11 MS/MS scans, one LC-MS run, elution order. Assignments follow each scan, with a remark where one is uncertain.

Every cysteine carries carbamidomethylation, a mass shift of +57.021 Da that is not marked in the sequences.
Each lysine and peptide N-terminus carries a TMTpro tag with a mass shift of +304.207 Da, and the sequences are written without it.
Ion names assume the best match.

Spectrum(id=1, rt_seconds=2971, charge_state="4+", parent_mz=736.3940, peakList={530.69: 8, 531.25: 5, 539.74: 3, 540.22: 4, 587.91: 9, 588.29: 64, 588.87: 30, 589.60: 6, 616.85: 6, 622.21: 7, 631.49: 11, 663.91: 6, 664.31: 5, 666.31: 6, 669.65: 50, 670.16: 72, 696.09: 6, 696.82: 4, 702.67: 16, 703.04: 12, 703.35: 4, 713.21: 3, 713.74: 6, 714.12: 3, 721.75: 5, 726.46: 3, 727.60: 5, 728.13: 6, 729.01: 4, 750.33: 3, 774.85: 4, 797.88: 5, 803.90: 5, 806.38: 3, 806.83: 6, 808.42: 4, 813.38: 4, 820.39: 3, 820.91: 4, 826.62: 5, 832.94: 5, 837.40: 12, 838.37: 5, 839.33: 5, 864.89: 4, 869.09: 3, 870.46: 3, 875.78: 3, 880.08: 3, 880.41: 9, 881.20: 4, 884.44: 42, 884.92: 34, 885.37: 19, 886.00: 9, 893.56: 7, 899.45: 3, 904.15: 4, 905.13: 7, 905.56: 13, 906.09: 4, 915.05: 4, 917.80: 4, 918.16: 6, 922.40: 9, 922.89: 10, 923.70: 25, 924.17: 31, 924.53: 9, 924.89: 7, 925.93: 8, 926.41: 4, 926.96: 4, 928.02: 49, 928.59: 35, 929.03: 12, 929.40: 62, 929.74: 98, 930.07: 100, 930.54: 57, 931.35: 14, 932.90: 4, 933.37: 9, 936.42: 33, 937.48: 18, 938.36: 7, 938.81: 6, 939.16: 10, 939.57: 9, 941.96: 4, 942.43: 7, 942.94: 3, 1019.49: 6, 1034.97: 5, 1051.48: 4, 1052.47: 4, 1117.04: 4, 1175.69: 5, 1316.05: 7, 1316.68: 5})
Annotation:
- y5, 622.21
- y6, 750.33
- y7, 837.40
- y8, 936.42
- y9, 1051.48
- y13^2, 884.44
- b7, 1175.69
- b7^2, 588.29
- b11^3, 631.49
- b12^3, 669.65
- b13^3, 703.04
- b19^3, 923.70
- y7 iso1, 838.37
- y8 iso1, 937.48
Suggested sequence: RLHYGEN[Deamidated]GVQKDVSQSSICR [90%]
Intensity explained: 22%
Source protein: Semenogelin II (A0A5F8AN13)
Species: Macaca mulatta

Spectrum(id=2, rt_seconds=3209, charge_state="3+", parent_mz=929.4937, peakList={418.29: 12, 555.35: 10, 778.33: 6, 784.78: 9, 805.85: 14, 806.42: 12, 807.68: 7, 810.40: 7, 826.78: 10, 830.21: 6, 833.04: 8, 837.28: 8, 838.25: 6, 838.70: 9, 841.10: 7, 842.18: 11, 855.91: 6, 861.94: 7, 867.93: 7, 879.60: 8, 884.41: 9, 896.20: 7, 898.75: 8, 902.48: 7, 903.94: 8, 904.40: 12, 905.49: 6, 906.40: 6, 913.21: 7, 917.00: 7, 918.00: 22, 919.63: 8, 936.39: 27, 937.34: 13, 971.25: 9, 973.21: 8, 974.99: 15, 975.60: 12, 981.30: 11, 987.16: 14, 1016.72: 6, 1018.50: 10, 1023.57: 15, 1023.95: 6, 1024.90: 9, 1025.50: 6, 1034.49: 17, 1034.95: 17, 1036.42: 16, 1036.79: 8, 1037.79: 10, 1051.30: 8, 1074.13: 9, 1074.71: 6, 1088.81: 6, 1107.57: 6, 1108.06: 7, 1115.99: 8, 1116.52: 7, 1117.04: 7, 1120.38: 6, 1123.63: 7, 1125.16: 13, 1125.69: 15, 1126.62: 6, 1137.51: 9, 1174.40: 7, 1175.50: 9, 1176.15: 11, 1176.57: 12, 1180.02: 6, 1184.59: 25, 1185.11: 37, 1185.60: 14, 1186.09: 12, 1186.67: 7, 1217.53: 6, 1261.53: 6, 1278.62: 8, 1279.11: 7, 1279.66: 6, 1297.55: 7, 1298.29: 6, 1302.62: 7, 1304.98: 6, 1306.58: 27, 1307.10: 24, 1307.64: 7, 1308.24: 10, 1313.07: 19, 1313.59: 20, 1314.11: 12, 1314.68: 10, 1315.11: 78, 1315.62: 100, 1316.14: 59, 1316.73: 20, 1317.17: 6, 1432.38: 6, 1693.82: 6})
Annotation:
- y7, 837.28
- y8, 936.39
- y9, 1051.30
- y11^2, 806.42
- y12^2, 855.91
- y13^2, 884.41
- y16^2, 1034.95
- y17^2, 1115.99
- y18^2, 1184.59
- b1, 418.29
- b2, 555.35
- b5, 904.40
- b9, 1302.62
- b10^2, 867.93
- b12^2, 974.99
- b18^2, 1306.58
- b6 or b13^2, 1018.50
- b5 iso1, 905.49
- y8 iso1, 937.34
Suggested sequence: LHYGENGVQKDVSQSSICR as its M+1 isotope [98%]
Intensity explained: 19%
Source protein: Semenogelin II (A0A5F8AN13)
Species: Macaca mulatta

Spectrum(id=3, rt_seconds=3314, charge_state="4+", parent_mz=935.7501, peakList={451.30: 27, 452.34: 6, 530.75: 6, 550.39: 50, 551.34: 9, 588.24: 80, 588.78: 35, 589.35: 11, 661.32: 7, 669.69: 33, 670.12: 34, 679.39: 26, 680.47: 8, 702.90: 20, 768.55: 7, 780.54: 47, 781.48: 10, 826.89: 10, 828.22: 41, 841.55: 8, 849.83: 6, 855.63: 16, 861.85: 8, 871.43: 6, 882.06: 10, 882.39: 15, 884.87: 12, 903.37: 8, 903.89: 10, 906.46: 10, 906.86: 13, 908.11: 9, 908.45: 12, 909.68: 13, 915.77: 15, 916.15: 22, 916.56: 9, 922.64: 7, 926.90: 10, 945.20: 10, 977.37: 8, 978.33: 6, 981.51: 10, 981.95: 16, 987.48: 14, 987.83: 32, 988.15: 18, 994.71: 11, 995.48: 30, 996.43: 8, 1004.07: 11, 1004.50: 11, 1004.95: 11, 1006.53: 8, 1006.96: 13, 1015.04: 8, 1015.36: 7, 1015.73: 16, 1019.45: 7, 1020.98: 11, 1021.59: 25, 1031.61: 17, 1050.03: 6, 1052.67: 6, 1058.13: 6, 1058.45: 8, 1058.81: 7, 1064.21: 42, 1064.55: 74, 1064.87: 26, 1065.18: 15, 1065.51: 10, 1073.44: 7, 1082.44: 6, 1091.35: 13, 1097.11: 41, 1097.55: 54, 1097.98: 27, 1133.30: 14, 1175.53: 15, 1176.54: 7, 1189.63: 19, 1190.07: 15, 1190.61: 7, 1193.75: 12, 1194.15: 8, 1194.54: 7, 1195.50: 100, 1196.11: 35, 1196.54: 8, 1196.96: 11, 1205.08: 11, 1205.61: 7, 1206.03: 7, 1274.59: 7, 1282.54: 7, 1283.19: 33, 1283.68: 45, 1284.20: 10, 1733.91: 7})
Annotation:
- y1, 451.30
- y2, 550.39
- y3, 679.39
- y4, 780.54
- y5, 908.45
- y6, 995.48
- y13, 1733.91
- y16^2, 1205.61
- y18^2, 1283.68
- b6^2, 530.75
- b7, 1175.53
- b7^2, 588.24
- b12^2, 1004.07
- b12^3, 670.12
- b13^3, 702.90
- b14^2, 1097.11
- b21^3, 987.83
- b23^3, 1064.55
- y3-H2O, 661.32
- y14-H2O^2 or b19^3, 916.15
- y1 iso1, 452.34
- y2 iso1, 551.34
- y3 iso1, 680.47
- y4 iso1, 781.48
- y6 iso1, 996.43
- b7 iso1, 1176.54
Suggested sequence: RLHYGEN[Deamidated]GVQKDVSQSSSYSQTEVK [95%]
Intensity explained: 37%

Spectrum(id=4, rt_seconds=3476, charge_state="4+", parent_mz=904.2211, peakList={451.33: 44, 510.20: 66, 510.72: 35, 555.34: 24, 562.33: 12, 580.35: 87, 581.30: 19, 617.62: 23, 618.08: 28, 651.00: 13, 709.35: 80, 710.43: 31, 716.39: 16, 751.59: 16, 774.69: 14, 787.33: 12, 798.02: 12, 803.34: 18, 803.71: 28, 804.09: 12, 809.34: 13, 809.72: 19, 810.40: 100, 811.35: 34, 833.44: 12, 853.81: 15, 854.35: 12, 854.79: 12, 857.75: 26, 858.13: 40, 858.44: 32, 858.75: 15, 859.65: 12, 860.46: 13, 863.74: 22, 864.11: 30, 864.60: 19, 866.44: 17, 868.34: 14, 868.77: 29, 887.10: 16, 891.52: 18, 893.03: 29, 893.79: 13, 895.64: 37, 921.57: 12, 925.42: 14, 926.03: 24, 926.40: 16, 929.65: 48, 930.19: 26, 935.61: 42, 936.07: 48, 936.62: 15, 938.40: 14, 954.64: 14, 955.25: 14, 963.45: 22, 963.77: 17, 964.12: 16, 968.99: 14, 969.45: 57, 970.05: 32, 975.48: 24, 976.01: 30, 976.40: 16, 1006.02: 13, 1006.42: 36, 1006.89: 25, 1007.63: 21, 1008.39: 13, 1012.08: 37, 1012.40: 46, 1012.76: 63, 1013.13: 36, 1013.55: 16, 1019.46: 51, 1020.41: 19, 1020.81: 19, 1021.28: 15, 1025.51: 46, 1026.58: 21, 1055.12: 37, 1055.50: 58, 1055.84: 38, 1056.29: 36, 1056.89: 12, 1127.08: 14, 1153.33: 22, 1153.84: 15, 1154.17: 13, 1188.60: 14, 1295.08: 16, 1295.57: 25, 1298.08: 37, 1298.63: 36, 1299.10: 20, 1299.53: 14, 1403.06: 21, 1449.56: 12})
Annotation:
- y1, 451.33
- y2, 580.35
- y3, 709.35
- y4, 810.40
- y5, 938.40
- y6, 1025.51
- y7, 1188.60
- y10, 1449.56
- y18^2, 1298.08
- b2, 555.34
- b6, 1019.46
- b6^2, 510.20
- b11^2, 926.03
- b12^2, 976.01
- b15^2, 1127.08
- b18^2, 1295.08
- b20^3, 935.61
- b21^3, 969.45
- b22^3, 1012.40
- b23^3, 1055.50
- y2-H2O, 562.33
- y2 iso1, 581.30
- y3 iso1, 710.43
- y4 iso1, 811.35
- b6 iso1, 1020.41
- y6 iso1, 1026.58
Suggested sequence: LHYGEN[Deamidated]GVQKDVSQSSSYSQTEEK [85%] or another sequence or form [15%]
Intensity explained: 38%
Source protein: Semenogelin II (A0A5F8AN13)
Species: Macaca mulatta

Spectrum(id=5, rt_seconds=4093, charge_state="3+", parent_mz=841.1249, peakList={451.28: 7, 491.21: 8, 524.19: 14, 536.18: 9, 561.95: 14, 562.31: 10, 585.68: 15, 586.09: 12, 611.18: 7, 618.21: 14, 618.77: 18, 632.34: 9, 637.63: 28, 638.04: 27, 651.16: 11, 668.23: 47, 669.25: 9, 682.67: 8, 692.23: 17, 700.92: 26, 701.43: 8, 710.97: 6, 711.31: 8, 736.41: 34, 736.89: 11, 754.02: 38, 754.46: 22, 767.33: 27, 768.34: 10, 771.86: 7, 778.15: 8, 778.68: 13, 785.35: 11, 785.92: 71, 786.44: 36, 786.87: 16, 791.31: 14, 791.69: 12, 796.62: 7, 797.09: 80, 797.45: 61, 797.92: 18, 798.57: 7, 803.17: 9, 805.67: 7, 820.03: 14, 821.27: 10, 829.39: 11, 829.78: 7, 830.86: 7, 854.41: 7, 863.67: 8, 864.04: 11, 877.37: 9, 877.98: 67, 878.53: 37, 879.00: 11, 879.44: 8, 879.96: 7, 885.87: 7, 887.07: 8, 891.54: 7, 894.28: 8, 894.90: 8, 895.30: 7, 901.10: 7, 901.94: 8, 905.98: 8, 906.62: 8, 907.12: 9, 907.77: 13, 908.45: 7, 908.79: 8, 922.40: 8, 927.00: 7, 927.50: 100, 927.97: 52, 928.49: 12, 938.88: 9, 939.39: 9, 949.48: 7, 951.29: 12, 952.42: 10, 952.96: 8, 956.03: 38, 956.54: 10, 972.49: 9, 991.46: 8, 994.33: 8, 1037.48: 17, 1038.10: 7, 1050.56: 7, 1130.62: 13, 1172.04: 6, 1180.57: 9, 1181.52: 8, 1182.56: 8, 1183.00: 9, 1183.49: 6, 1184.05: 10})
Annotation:
- y5, 611.18
- y6, 668.23
- y7, 767.33
- b3, 618.21
- b7^2, 700.92
- b9^2, 785.92
- b11^2, 877.98
- b12^2, 927.50
- b13^2, 956.03
- b16^2, 1130.62
- b17^3, 797.09
- y14^2 or b8^2, 736.41
- y6 iso1, 669.25
- y7 iso1, 768.34
Suggested sequence: TPDKVNHAVLAVGYGEEN [99%]
Intensity explained: 34%

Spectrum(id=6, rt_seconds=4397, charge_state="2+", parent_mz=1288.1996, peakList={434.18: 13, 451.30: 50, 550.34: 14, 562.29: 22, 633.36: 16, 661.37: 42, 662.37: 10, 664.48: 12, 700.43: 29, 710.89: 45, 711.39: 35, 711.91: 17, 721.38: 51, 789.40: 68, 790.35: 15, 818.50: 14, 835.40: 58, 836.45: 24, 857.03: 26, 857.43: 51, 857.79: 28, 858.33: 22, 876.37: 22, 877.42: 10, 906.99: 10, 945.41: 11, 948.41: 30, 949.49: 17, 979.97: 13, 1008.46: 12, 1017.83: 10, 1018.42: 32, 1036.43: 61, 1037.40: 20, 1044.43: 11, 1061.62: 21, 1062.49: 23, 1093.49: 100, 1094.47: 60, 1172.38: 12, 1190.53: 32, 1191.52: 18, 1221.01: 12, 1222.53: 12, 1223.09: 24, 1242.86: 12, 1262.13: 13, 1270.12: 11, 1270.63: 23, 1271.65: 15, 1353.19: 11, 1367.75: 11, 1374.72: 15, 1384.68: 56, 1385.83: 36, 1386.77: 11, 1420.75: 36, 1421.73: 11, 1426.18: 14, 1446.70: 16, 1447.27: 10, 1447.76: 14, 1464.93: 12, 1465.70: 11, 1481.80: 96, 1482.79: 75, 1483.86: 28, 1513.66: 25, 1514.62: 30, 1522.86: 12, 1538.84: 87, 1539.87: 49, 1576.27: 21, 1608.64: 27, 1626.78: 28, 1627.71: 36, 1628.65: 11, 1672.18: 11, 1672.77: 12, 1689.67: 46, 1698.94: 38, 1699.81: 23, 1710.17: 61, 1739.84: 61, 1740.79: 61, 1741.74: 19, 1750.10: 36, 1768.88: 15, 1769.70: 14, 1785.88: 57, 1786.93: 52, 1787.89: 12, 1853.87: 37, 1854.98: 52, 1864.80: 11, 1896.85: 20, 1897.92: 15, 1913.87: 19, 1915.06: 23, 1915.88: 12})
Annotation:
- y1, 451.30
- y2, 550.34
- y3, 664.48
- y4, 721.38
- y5, 836.45
- y6, 949.49
- y11, 1482.79
- y12, 1539.87
- y14, 1786.93
- b1, 434.18
- b2, 562.29
- b3, 661.37
- b4, 789.40
- b5, 876.37
- b6, 1036.43
- b7, 1093.49
- b8, 1190.53
- b10, 1384.68
- b11, 1513.66
- b12, 1626.78
- b13, 1739.84
- b14, 1854.98
- y5-H2O, 818.50
- y12-NH3, 1522.86
- y14-H2O, 1768.88
- b6-H2O, 1018.42
- a3, 633.36
- a6, 1008.46
- y7 or y17-H2O^2, 1062.49
- b9-NH3 or y9-H2O, 1270.63
- b3 iso1, 662.37
- b4 iso1, 790.35
- b5 iso1, 877.42
- b6 iso1, 1037.40
- b7 iso1, 1094.47
- y11 iso1, 1483.86
- b13 iso1, 1740.79
- y14-H2O iso1, 1769.70
- y14 iso1, 1787.89
Suggested sequence: EQVQSCGPPPELLN[Deamidated]GNVK [65%] or EQVQSCGPPPELLNGNVK as its M+1 isotope [25%]

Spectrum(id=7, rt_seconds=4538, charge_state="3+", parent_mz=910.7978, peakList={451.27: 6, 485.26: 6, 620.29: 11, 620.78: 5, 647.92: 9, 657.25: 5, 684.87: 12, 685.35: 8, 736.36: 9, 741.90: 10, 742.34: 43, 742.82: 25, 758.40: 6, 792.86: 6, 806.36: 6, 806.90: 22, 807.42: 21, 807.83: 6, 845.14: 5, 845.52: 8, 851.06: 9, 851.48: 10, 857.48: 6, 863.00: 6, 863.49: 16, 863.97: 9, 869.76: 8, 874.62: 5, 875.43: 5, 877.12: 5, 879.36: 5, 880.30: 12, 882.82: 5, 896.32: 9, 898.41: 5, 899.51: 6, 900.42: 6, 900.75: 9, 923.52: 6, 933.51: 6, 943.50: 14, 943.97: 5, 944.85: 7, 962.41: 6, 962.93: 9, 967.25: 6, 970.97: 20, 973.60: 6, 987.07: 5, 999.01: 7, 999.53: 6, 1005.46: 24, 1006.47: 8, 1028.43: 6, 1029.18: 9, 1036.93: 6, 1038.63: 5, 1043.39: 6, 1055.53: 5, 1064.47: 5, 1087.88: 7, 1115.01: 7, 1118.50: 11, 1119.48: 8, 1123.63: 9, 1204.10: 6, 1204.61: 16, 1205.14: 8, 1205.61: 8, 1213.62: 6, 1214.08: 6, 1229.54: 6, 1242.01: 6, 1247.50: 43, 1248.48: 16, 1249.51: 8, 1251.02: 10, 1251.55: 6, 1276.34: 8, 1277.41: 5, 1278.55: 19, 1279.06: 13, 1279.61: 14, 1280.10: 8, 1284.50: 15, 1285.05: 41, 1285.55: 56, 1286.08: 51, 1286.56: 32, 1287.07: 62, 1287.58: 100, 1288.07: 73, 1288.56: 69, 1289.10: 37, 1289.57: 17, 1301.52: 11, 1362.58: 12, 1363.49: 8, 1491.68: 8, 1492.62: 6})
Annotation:
- y3, 485.26
- y5, 657.25
- y6, 758.40
- y7, 845.52
- y8, 1005.46
- y9, 1118.50
- y10, 1247.50
- y11, 1362.58
- y12, 1491.68
- y13^2, 962.93
- b4, 736.36
- b5, 807.42
- b6^2, 620.29
- b7^2, 684.87
- b8^2, 742.34
- b9^2, 806.90
- b10^2, 863.49
- b11^2, 943.50
- b12^2, 987.07
- b15^2, 1123.63
- b16^2, 1205.14
- b17^2, 1278.55
- y8 iso1, 1006.47
- y9 iso1, 1119.48
- y10 iso1, 1248.48
- y11 iso1, 1363.49
- y12 iso1, 1492.62
Suggested sequence: GTCIAKEN[Deamidated]ELCSTTAYFR [98%]
Intensity explained: 26%
Source protein: Prostate and testis expressed 4 (PATE4, G7NCX6)
Species: Macaca mulatta

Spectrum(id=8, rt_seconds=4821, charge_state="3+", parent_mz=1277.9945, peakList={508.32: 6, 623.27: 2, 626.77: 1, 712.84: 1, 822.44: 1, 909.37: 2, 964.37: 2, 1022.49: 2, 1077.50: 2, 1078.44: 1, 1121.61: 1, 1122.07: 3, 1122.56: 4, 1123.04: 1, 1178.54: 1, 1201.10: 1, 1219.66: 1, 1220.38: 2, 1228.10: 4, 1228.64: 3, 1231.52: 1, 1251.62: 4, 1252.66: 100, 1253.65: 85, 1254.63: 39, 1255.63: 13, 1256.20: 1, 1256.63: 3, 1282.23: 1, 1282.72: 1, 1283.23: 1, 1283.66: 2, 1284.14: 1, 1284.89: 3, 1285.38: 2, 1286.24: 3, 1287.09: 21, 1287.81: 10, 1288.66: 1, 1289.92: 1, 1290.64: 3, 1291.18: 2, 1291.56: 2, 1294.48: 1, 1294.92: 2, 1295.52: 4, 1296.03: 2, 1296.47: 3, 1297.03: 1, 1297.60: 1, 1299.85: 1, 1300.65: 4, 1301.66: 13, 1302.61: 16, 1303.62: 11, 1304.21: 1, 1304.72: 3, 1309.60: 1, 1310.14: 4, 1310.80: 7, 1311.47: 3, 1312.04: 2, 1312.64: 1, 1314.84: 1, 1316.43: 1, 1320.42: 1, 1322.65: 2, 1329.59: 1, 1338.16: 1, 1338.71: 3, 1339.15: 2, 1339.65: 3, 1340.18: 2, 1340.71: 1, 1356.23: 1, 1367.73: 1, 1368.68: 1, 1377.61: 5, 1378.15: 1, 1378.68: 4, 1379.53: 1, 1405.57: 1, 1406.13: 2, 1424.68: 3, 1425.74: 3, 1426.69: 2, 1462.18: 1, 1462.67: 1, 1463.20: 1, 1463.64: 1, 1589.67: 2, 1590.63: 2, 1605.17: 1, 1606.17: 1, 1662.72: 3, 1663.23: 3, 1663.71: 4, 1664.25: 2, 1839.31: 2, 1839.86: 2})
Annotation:
- y2, 508.32
- y3, 623.27
- y17^2, 1122.07
- y19^2, 1228.10
- b6, 1077.50
- b9, 1377.61
- b11, 1589.67
- b26^2, 1662.72
- b6 iso1, 1078.44
- b11 iso1, 1590.63
Suggested sequence: NWETEITAQPDGGKTENCAVLSGAAN[Deamidated]GK [90%]
Intensity explained: 6%

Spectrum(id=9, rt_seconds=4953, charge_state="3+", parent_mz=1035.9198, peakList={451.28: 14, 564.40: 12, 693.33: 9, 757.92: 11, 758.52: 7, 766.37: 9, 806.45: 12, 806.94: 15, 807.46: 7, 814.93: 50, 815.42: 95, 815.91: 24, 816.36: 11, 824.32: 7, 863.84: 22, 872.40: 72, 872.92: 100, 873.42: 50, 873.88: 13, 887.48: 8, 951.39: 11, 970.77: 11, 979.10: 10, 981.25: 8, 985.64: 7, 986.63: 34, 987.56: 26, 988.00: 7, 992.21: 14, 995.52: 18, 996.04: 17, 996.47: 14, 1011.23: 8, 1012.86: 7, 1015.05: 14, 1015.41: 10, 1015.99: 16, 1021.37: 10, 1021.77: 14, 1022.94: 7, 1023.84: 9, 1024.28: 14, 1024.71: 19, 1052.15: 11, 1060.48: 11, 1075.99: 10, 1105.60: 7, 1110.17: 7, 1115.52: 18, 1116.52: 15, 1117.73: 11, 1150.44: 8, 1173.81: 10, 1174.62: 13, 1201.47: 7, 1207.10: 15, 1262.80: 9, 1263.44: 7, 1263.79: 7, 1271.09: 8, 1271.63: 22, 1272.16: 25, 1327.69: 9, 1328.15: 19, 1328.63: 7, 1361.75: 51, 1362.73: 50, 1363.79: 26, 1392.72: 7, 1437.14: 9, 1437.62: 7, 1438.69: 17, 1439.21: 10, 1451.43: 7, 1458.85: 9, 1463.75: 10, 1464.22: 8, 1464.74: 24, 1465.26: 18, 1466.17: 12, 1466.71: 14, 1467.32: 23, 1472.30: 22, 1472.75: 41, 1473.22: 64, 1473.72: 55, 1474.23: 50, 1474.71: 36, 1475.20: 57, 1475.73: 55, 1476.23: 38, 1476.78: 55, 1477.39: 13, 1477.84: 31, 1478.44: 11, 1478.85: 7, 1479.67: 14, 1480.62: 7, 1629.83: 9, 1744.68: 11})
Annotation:
- y1, 451.28
- y2, 564.40
- y3, 693.33
- y4, 806.45
- y10, 1262.80
- y11, 1361.75
- y12, 1476.78
- y16^2, 995.52
- y17^2, 1060.48
- b6, 986.63
- b7, 1115.52
- b11^2, 815.42
- b12^2, 872.92
- b19^2, 1150.44
- b20^2, 1207.10
- b21^2, 1271.63
- b22^2, 1328.15
- b15-H2O^2, 992.21
- b6 iso1, 987.56
- b7 iso1, 1116.52
- y11 iso1, 1362.73
Suggested sequence: IVSRPEELREDDVGTGAGLLEIK as its M+1 isotope [25%] or IVSR[Deamidated]PEELREDDVGTGAGLLEIK [15%] or another sequence or form [60%]

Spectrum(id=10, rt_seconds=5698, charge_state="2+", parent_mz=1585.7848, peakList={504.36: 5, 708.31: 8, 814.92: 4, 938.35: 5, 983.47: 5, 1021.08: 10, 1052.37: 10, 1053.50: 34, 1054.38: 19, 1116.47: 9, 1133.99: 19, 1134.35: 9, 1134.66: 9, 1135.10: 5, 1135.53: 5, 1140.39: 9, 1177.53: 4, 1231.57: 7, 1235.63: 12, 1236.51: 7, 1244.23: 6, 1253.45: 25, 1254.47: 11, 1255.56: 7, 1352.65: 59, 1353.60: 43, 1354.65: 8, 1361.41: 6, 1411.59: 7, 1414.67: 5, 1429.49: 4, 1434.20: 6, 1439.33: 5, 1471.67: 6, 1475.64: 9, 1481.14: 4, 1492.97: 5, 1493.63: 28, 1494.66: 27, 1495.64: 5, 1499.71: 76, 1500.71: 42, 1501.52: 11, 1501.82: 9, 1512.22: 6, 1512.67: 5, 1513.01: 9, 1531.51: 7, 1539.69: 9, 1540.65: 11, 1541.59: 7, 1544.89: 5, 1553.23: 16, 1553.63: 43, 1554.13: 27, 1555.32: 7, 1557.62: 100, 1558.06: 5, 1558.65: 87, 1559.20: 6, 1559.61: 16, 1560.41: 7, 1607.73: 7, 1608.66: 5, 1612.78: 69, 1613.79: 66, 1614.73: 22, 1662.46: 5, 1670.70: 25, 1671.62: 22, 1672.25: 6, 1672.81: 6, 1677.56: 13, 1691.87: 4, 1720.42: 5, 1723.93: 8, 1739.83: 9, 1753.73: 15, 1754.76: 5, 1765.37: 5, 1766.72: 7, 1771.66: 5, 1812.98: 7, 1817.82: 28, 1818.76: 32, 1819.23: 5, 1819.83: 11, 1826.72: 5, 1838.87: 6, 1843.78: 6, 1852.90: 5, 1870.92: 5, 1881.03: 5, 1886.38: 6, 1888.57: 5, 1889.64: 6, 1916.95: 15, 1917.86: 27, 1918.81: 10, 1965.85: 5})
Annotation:
- y6, 1116.47
- y7, 1231.57
- y10, 1558.65
- y12, 1818.76
- y13, 1917.86
- b2, 504.36
- b4, 708.31
- b6, 938.35
- b7, 1053.50
- b8, 1140.39
- b9, 1253.45
- b10, 1352.65
- b11, 1499.71
- b12, 1612.78
- b14, 1838.87
- y10-H2O, 1540.65
- b9-H2O, 1235.63
- b13-H2O, 1691.87
- a11, 1471.67
- b7 iso1, 1054.38
- b9 iso1, 1254.47
- b10 iso1, 1353.60
- b11 iso1, 1500.71
- b12 iso1, 1613.79
- y13 iso1, 1918.81
Suggested sequence: AQGFTEDSIVFLPQ[Deamidated]TDKCM[Oxidation]TEQ [60%] or AQGFTEDSIVFLPQTDKCM[Oxidation]TEQ as its M+1 isotope [30%]

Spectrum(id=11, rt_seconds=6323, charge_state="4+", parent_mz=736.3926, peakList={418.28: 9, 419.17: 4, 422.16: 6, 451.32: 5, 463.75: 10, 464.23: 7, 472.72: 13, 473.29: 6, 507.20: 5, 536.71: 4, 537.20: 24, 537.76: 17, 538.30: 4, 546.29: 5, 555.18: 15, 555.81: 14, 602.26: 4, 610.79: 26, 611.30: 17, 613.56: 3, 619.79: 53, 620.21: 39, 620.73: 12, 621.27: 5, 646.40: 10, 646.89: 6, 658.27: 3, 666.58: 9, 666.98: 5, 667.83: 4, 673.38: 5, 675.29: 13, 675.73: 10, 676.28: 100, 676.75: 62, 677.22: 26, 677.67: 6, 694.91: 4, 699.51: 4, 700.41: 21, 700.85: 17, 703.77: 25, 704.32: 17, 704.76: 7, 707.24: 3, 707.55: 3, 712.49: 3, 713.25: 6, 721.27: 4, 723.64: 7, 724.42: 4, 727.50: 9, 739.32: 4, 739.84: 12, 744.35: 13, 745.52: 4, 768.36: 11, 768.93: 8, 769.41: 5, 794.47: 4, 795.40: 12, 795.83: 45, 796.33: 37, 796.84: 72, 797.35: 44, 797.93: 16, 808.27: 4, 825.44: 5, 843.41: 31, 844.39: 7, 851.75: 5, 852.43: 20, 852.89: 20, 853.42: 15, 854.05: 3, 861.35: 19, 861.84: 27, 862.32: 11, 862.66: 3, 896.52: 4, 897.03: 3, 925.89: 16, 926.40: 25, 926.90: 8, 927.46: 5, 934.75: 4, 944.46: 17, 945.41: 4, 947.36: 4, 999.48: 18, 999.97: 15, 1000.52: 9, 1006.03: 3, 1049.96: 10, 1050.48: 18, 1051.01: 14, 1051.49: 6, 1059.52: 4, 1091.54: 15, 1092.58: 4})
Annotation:
- y6, 713.25
- y11^2, 619.79
- y12^2, 676.28
- y14^2, 768.36
- y15^2, 796.84
- y16^2, 861.84
- y17^2, 925.89
- y18^2, 999.48
- y19^2, 1049.96
- b1, 418.28
- b4, 744.35
- b5, 843.41
- b6, 944.46
- b12^2, 795.83
- b13^2 or y16-H2O^2, 852.43
- b7 or y10-H2O, 1091.54
- b4 iso1, 745.52
- b5 iso1, 844.39
- b6 iso1, 945.41
Suggested sequence: LPDNVTFEEGALIEPLSVGIHACR as its M+1 isotope [99%]
Intensity explained: 35%
Source protein: Sorbitol dehydrogenase (SORD, F6XVN0)
Species: Macaca mulatta

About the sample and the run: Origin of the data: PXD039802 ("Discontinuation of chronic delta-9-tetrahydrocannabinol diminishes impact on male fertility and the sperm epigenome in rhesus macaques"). Species sampled: Macaca mulatta. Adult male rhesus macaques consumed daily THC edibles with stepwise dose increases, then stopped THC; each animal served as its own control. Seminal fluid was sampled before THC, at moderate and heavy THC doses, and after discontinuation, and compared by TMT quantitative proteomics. Sample conditions: run type: fraction series; material: seminal fluid; mixed conditions: pre-THC, moderate THC, heavy THC and post-discontinuation samples plus pooled reference. The peptides result from digestion with trypsin. The instrument used was Orbitrap Fusion. Fragment m/z values are accurate only to about 0.5.